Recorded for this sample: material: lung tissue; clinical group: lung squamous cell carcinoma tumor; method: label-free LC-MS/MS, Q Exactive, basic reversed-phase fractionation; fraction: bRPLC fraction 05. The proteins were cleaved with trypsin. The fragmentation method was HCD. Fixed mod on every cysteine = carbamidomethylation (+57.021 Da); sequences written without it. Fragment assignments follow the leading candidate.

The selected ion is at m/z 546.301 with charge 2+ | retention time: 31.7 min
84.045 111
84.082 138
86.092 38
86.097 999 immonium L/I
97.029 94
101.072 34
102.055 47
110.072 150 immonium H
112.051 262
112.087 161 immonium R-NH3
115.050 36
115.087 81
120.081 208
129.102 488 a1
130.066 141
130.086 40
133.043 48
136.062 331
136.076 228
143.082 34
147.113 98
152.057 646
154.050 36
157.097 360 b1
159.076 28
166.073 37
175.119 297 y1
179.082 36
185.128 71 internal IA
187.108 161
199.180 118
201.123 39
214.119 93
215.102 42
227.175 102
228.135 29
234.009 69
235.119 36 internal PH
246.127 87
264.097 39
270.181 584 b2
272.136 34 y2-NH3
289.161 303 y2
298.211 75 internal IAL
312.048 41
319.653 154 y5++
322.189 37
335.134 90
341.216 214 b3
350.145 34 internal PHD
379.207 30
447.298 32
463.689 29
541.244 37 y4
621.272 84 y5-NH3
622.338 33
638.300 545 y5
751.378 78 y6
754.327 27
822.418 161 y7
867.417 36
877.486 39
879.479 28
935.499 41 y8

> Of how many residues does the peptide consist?
It contains 9 residues.

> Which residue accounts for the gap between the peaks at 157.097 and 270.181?
A difference of 113.084 is observed; it matches leucine or isoleucine (L/I), residue mass 113.084.

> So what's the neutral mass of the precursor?
(m/z − 1.00728) × 2 = 1090.587 Da.

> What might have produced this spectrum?
[+43.0058]-IIALPHDNR [near certain]

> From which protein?
WD repeat-containing protein 37 (WDR37, Q9Y2I8), residues 422 to 430.

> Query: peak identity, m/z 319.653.
The ion y5++ gives the peak at m/z 319.653; it corresponds to the last 5 residues (PHDNR), charge 2+.